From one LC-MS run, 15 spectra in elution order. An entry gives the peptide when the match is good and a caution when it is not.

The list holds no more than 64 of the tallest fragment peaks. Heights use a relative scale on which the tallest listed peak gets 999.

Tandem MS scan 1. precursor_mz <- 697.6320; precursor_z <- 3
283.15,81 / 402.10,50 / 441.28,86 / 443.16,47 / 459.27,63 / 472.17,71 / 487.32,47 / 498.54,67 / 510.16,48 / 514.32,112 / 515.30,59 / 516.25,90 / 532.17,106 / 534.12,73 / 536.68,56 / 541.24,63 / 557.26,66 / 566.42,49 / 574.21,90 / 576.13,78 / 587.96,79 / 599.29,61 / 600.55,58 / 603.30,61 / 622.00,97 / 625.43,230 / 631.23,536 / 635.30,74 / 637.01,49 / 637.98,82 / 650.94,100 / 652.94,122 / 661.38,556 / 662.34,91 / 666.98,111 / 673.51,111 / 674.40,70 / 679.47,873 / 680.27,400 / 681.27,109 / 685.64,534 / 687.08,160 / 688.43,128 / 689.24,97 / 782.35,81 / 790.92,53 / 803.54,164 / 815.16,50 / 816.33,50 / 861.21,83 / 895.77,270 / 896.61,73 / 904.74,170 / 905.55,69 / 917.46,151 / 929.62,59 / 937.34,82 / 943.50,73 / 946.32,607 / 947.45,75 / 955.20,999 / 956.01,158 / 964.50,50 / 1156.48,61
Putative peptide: QSGNSQESVTEQDSKDSTY via the M+1 peak (prob. 98%)
Theoretical neutral mass: 2088.8720 Da
Bonds covered: 9 of 18
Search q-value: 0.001
Marked peaks: 955.20 [b18^2], 946.32 [b18-H2O^2 or b18-NH3^2], 904.74 [b17^2], 803.54 [b15^2], 687.08 [b13-H2O^2], 917.46 [b9], 574.21 [b11^2 or a6], 861.21 [b16^2], 283.15 [y2], 943.50 [y8], 472.17 [y8^2], 459.27 [b9^2], 1156.48 [y10-NH3], 536.68 [y9^2], 815.16 [y7], 637.01 [y11^2]

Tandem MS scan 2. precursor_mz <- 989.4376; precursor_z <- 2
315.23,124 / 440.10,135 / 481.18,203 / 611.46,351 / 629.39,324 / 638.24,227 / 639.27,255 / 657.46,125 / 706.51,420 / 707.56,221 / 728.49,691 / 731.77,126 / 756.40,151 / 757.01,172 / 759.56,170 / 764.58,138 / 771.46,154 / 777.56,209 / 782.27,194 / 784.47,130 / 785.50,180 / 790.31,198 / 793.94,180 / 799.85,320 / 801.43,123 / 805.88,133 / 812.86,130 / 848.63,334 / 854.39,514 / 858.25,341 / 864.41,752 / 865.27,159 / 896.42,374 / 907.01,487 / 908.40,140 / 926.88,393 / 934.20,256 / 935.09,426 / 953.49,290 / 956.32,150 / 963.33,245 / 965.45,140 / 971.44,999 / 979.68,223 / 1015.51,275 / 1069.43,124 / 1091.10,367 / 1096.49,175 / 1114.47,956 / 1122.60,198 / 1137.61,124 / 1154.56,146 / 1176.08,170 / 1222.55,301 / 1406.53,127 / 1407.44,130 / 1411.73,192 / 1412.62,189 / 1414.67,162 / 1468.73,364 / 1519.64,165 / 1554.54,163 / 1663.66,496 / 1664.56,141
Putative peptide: VSKPC[+57.0215]PSPC[+57.0215]TPEQQESF (prob. 99%)
Theoretical neutral mass: 1976.8608 Da
Bonds covered: 9 of 16
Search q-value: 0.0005
Organism: Homo sapiens
Marked peaks: 1114.47 [b10], 864.41 [y7], 1663.66 [y14], 907.01 [b16^2], 896.42 [y15^2], 1468.73 [b13], 1222.55 [y10], 638.24 [y5], 1096.49 [b10-H2O], 865.27 [y7+i], 756.40 [b7], 1664.56 [y14+i], 965.45 [y8], 1407.44 [y12+i], 1406.53 [y12], 315.23 [b3]

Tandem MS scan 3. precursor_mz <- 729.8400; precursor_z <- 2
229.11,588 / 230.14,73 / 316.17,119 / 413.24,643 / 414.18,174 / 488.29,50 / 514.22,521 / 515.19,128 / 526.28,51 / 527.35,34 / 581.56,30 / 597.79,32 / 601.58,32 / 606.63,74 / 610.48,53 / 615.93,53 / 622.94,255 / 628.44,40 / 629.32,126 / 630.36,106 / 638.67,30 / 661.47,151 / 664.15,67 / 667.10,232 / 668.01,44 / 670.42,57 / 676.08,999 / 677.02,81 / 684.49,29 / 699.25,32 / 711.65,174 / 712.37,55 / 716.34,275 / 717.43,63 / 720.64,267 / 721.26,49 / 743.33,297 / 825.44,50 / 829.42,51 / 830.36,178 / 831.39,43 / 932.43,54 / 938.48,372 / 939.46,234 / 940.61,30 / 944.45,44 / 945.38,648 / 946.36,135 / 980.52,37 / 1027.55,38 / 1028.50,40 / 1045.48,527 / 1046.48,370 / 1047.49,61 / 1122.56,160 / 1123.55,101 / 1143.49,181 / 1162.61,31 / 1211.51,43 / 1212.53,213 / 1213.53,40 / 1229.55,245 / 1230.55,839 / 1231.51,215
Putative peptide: NN[+0.9840]REN[+0.9840]ISDPTSPL (prob. 70%); else N[+0.9840]NREN[+0.9840]ISDPTSPL (prob. 25%)
Organism: Homo sapiens
Marked peaks (best match): 1230.55 [b11], 945.38 [b8], 229.11 [y2], 514.22 [y5], 743.33 [b6], 716.34 [y7], 720.64 [parent-H2O^2], 1229.55 [y11], 1231.51 [b11+i], 1212.53 [b11-H2O or y11-NH3], 1143.49 [b10], 830.36 [b7], 946.36 [b8+i], 515.19 [b4], 629.32 [y6], 316.17 [y3], 717.43 [y7+i], 829.42 [y8], 944.45 [y9], 1211.51 [y11-H2O], 831.39 [b7+i]

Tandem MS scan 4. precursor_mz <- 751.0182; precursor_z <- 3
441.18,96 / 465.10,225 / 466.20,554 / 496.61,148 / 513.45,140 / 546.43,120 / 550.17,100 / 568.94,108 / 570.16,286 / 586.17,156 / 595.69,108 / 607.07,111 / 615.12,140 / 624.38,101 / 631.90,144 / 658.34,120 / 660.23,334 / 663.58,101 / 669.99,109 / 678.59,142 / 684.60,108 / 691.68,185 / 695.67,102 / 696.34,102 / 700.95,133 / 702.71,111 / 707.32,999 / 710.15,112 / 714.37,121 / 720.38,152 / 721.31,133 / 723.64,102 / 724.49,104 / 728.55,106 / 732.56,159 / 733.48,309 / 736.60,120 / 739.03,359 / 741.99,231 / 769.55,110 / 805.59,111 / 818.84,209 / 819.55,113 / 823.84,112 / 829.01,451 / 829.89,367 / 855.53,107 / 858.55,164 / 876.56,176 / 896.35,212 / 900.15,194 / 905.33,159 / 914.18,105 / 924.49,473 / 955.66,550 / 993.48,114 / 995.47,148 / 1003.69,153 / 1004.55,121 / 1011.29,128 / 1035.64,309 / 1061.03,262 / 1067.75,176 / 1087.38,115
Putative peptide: AGKPTHVN[+0.9840]VSVVM[+15.9949]AEVDGTC[+57.0215]Y (prob. 85%)
Theoretical neutral mass: 2250.0297 Da
Bonds covered: 9 of 20
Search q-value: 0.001
Organism: Homo sapiens
Marked peaks: 955.66 [b19^2], 660.23 [b13-H2O^2], 1035.64 [b20^2], 818.84 [b16^2], 876.56 [b17^2], 905.33 [b9], 496.61 [b10^2], 615.12 [y5], 546.43 [b11^2 or b16^3], 769.55 [b15^2], 595.69 [b12^2], 914.18 [y8]

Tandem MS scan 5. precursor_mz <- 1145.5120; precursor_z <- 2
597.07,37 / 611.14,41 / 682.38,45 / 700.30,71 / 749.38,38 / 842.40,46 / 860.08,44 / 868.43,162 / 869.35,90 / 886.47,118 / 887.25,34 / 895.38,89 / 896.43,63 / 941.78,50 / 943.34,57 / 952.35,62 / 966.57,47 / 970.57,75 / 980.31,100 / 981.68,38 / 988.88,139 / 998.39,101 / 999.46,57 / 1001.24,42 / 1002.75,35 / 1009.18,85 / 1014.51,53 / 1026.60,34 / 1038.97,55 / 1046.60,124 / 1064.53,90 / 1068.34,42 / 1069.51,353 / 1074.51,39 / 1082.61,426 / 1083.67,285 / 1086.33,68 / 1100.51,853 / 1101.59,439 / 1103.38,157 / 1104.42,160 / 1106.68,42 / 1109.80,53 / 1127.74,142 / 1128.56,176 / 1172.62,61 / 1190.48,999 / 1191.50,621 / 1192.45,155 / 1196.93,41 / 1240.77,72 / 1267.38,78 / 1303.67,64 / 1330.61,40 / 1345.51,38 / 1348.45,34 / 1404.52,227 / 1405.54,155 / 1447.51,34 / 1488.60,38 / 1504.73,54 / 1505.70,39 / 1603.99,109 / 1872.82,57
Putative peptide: SVSGSPGQSVTISC[+57.0215]TGTSSDVGGY (prob. 90%)
Theoretical neutral mass: 2289.0067 Da
Bonds covered: 8 of 23
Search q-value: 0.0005
Organism: Homo sapiens
Marked peaks: 1190.48 [y12], 1100.51 [b12], 1191.50 [y12+i], 1101.59 [b12+i], 1082.61 [b12-H2O], 1083.67 [b12-H2O+i], 1404.52 [y14], 868.43 [b10-H2O], 1103.38 [y11], 1405.54 [y14+i], 886.47 [b10], 700.30 [b8], 1086.33 [y11-NH3], 1872.82 [y19], 943.34 [y10], 842.40 [y9], 682.38 [b8-H2O], 1330.61 [b14-NH3], 1488.60 [b16-NH3], 597.07 [y6]

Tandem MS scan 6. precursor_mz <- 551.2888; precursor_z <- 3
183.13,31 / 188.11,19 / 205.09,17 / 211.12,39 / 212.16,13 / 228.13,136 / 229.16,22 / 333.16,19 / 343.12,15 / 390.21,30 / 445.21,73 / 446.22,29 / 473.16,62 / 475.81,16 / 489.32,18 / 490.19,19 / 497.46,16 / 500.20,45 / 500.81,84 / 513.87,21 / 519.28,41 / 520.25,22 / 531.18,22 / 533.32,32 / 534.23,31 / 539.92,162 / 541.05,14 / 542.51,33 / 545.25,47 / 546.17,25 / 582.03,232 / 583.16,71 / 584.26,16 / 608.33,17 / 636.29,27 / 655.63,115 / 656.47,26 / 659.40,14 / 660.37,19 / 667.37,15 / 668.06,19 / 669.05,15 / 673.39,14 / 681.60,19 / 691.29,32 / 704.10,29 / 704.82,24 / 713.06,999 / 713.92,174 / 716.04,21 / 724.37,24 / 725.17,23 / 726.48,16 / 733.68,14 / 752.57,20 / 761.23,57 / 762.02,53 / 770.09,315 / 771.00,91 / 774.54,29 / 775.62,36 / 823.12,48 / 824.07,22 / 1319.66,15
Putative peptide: LNN[+0.9840]FYPKDINVKW (prob. 95%)
Theoretical neutral mass: 1650.8406 Da
Bonds covered: 8 of 12
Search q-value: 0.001
Marked peaks: 713.06 [y11^2], 770.09 [y12^2], 582.03 [y9^2], 228.13 [b2], 655.63 [y10^2], 473.16 [b4-NH3], 500.20 [y8^2], 211.12 [b2-NH3], 774.54 [y6], 636.29 [b5-NH3], 724.37 [b12^2], 1319.66 [b11]

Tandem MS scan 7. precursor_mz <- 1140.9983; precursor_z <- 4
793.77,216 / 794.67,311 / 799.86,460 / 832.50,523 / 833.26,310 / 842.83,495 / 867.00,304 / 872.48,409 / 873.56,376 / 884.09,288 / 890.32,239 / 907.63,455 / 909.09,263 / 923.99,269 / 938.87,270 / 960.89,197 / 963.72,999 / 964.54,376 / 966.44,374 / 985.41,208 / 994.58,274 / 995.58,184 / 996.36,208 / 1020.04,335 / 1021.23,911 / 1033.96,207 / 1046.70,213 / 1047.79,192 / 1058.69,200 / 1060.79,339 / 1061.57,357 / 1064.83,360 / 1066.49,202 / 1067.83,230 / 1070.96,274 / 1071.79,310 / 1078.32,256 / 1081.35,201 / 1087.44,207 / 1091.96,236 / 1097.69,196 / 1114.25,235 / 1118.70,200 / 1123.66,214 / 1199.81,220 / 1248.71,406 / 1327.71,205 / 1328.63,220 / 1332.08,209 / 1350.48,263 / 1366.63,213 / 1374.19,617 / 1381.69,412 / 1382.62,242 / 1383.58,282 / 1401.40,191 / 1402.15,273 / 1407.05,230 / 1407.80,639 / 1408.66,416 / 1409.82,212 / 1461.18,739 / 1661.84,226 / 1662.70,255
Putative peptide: HLSDLC[+57.0215]KKC[+57.0215]DPTEVELDN[+0.9840]QIVTATQSNIC[+57.0215]DEDSATETC[+57.0215]Y (prob. 15%); else HLSDLC[+57.0215]KKC[+57.0215]DPTEVELDNQ[+0.9840]IVTATQSNIC[+57.0215]DEDSATETC[+57.0215]Y (prob. 10%); else HLSDLC[+57.0215]KKC[+57.0215]DPTEVELDNQIVTATQSN[+0.9840]IC[+57.0215]DEDSATETC[+57.0215]Y (prob. 5%)
Marked peaks (best match): 963.72 [b16^2], 1021.23 [b17^2], 799.86 [b20^3], 1248.71 [b21^2], 923.99 [b24^3], 1350.48 [y11], 890.32 [b23^3]

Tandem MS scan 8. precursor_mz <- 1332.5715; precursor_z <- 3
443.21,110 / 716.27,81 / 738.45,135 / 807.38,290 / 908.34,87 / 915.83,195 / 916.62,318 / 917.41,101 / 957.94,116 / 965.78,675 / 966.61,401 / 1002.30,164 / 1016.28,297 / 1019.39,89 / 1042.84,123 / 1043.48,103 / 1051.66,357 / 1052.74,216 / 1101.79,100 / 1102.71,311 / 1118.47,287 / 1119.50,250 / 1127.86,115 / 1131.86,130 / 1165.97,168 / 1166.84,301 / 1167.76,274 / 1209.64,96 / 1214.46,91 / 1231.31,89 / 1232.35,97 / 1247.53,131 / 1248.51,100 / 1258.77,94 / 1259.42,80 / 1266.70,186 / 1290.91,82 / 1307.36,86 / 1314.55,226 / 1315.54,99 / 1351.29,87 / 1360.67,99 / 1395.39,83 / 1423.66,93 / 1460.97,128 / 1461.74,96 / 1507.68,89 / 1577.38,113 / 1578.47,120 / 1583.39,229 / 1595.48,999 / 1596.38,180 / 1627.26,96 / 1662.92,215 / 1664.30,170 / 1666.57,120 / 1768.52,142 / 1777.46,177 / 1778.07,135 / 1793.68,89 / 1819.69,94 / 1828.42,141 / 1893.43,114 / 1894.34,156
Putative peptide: C[+57.0215]KKC[+57.0215]DPTEVELDNQIVTATQSNIC[+57.0215]DEDSATETC[+57.0215]Y via the M+1 peak (prob. 60%); else C[+57.0215]KKC[+57.0215]DPTEVELDNQIVTATQSN[+0.9840]IC[+57.0215]DEDSATETC[+57.0215]Y (prob. 15%)
Marked peaks (best match): 965.78 [b16^2], 1051.66 [b18^2], 1016.28 [b17^2], 1118.47 [b9], 1119.50 [b9+i], 915.83 [b15^2], 1266.70 [b22^2], 1165.97 [b20^2], 1002.30 [b8-NH3], 738.45 [b12^2], 1247.53 [b10], 1460.97 [b25^2], 1578.47 [y13+i], 1577.38 [y13], 443.21 [y3], 1248.51 [b10+i], 1360.67 [b11], 1209.64 [b21^2], 1019.39 [b8]

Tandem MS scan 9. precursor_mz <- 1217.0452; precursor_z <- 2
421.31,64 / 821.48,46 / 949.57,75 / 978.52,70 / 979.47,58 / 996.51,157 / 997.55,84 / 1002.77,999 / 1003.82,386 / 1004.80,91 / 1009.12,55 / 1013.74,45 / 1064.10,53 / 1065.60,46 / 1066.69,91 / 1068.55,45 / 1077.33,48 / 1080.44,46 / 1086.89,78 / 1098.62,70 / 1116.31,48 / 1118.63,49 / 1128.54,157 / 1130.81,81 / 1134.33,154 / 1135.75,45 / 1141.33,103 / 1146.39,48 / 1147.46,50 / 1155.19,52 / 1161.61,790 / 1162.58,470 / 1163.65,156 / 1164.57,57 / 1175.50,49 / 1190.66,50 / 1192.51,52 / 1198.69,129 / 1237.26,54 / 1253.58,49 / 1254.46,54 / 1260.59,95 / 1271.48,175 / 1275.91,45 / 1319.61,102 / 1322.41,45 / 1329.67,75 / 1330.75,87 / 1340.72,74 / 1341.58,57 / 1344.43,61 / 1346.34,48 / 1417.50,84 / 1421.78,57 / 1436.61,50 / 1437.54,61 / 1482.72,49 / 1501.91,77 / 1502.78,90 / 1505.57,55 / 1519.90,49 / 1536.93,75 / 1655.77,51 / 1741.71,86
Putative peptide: TFQQN[+0.9840]ASSM[+15.9949]C[+57.0215]VPDQDTAIRVF via the M+1 peak (prob. 80%)
Marked peaks: 1161.61 [y10], 1162.58 [y10+i], 1271.48 [b11], 1134.33 [b20^2], 1260.59 [y11], 1741.71 [y15], 949.57 [y8], 421.31 [y3], 1254.46 [b11-NH3], 1253.58 [b11-H2O], 821.48 [y7]

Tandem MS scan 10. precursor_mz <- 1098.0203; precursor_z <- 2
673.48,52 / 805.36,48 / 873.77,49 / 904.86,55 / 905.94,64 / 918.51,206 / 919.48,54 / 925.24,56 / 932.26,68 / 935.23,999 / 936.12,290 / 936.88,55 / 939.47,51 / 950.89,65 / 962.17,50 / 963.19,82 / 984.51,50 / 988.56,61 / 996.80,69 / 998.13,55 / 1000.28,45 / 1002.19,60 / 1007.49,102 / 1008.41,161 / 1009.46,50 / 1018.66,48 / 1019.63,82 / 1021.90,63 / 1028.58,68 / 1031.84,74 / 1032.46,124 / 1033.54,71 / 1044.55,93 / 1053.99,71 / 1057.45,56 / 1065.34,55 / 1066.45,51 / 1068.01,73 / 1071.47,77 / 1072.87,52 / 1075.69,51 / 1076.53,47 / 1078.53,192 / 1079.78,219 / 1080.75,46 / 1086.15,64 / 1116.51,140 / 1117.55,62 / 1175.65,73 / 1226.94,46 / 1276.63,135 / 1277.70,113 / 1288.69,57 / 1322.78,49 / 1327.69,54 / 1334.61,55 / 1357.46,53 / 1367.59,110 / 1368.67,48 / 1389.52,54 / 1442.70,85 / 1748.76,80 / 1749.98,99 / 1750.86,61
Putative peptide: HADPDLGVLC[+57.0215]PTGC[+57.0215]QLQEAL via the M+1 peak (prob. 90%)
Theoretical neutral mass: 2193.0194 Da
Bonds covered: 3 of 19
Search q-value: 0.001
Organism: Homo sapiens
Marked peaks: 918.51 [y8 or b9], 1078.53 [b10], 1116.51 [y10], 1276.63 [y11 or b12], 1019.63 [y9], 1175.65 [b11], 1117.55 [y10+i], 805.36 [b8]

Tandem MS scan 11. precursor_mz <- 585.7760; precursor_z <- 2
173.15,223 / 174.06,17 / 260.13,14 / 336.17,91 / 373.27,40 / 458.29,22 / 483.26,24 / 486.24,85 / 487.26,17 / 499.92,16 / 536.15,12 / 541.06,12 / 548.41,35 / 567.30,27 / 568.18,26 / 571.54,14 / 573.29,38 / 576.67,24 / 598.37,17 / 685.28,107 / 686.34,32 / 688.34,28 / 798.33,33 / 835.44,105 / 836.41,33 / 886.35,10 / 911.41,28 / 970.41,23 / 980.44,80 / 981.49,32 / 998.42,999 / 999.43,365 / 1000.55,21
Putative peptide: VC[+57.0215]LISDFYPG (prob. 90%)
Theoretical neutral mass: 1169.5427 Da
Bonds covered: 7 of 9
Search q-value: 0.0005
Marked peaks: 998.42 [b8], 999.43 [b8+i], 173.15 [y2], 685.28 [y6], 835.44 [b7], 336.17 [y3], 486.24 [b4], 980.44 [b8-H2O], 373.27 [b3], 573.29 [b5], 836.41 [b7+i], 798.33 [y7], 686.34 [y6+i], 688.34 [b6], 911.41 [y8], 483.26 [y4], 970.41 [a8], 458.29 [a4], 487.26 [b4+i], 260.13 [b2]

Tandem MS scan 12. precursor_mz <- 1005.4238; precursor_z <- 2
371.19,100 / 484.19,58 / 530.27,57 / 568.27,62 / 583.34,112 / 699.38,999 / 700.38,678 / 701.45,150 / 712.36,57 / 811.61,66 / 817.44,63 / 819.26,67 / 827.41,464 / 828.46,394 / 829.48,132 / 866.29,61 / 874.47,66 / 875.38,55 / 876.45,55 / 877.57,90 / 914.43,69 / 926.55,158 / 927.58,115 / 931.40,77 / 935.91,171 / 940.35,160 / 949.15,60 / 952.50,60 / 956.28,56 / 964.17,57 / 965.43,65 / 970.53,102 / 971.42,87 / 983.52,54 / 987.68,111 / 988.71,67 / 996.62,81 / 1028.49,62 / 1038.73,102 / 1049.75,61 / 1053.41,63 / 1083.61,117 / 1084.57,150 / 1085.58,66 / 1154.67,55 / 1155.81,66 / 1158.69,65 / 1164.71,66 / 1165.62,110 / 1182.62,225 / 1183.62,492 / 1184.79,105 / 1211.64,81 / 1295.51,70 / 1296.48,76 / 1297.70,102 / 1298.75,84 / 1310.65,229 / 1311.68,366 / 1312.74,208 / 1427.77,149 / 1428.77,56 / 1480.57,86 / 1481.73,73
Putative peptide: unassigned

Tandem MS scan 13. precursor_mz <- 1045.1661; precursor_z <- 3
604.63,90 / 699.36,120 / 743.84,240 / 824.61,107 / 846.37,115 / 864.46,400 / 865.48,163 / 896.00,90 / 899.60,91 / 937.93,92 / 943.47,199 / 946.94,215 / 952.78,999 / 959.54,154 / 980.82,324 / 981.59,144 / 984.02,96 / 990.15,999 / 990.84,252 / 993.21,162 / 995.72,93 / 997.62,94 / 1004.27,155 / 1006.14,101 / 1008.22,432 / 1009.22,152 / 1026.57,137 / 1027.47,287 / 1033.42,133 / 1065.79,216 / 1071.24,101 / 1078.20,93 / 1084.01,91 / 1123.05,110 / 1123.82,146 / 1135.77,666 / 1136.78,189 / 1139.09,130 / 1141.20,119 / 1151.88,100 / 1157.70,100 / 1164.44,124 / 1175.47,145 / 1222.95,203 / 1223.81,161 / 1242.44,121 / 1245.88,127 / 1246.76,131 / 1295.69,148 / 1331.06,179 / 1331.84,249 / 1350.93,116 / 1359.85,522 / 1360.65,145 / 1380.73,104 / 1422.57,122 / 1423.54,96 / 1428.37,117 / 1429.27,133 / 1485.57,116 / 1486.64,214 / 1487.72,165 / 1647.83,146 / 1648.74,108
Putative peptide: SGNDVTDISDDRFPKPPEIAN[+0.9840]GYVEHLF (prob. 98%)
Theoretical neutral mass: 3132.4676 Da
Bonds covered: 15 of 27
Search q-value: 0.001
Organism: Homo sapiens
Marked peaks: 952.78 [b26^3], 990.15 [b27^3], 1135.77 [b21^2], 1359.85 [b25^2], 1008.22 [y17^2], 864.46 [y7], 1065.79 [y18^2], 1486.64 [y13], 1222.95 [y21^2], 1331.06 [y23^2], 1487.72 [y13+i], 865.48 [y7+i], 1004.27 [b10], 1647.83 [b15], 1033.42 [y9-NH3 or b19-H2O^2], 1245.88 [b23^2], 1164.44 [b22^2], 1422.57 [b13], 1428.37 [b26^2], 846.37 [y7-H2O], 1123.05 [y19^2], 1648.74 [b15+i], 824.61 [b15^2], 1380.73 [y24^2], 1423.54 [b13+i], 1078.20 [b20^2]

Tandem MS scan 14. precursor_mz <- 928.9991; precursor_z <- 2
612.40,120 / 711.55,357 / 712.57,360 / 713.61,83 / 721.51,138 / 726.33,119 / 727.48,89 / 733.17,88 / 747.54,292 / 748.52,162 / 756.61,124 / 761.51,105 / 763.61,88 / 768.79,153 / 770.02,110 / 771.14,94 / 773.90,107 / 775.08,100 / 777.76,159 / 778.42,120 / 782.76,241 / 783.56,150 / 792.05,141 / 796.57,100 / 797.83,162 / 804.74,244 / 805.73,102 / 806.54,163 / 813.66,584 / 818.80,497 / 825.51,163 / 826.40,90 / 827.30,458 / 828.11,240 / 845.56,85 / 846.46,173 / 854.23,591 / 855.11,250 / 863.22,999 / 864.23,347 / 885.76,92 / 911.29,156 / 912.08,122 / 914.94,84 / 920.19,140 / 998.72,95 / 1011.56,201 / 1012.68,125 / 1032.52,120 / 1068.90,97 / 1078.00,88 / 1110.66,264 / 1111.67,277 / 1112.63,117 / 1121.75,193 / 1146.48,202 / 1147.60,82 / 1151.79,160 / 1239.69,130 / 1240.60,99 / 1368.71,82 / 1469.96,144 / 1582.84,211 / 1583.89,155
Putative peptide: ARVTALVNWVQ[+0.9840]Q[+0.9840]TLAAN (prob. 98%)
Theoretical neutral mass: 1855.9792 Da
Bonds covered: 9 of 16
Organism: Bos taurus
Marked peaks: 863.22 [b16^2], 711.55 [b7], 1110.66 [b10], 1582.84 [b14], 1146.48 [y10], 1011.56 [b9], 846.46 [y8], 825.51 [b8], 1583.89 [b14+i], 920.19 [parent-H2O^2], 1239.69 [b11], 1012.68 [b9+i], 612.40 [b6], 1032.52 [y9], 1240.60 [b11+i], 826.40 [b8+i], 1368.71 [b12], 1147.60 [y10+i]

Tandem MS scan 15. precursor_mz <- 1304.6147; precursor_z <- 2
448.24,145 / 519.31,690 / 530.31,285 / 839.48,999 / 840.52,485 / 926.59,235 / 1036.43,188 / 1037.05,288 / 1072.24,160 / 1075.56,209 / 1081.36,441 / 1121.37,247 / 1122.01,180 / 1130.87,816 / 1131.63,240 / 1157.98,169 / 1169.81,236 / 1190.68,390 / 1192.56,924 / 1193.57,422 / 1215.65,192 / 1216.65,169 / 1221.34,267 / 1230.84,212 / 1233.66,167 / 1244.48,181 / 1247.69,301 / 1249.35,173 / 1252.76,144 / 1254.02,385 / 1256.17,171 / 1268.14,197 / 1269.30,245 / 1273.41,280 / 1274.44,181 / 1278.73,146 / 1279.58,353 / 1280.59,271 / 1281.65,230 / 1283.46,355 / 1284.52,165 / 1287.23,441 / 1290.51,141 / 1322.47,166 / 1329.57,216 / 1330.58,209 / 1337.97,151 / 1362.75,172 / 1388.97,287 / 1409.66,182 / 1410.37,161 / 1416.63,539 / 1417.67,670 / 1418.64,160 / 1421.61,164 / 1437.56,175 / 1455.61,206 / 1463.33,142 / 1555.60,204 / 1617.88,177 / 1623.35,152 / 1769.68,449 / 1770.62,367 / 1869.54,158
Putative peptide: APTLFPLVSC[+57.0215]ENSPSDTSSVAVGC[+57.0215]L (prob. 90%)
Theoretical neutral mass: 2607.2197 Da
Bonds covered: 8 of 24
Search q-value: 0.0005
Organism: Homo sapiens
Marked peaks: 839.48 [b8], 1192.56 [y12], 519.31 [y5], 1416.63 [b13], 840.52 [b8+i], 1769.68 [y17], 1193.57 [y12+i], 1770.62 [y17+i], 1279.58 [y13], 530.31 [b5], 1280.59 [y13+i], 926.59 [b9], 1329.57 [b12], 1330.58 [b12+i], 1215.65 [b11], 1216.65 [b11+i], 448.24 [y4]

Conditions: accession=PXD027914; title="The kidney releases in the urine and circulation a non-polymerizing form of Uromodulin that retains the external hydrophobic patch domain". Sample from Homo sapiens. The sample: method: Orbitrap Fusion Lumos, chymotrypsin digest, CID. The peptides result from digestion with chymotrypsin. Fragmentation type: CID. The fragment scans are low resolution (about ±0.5 m/z).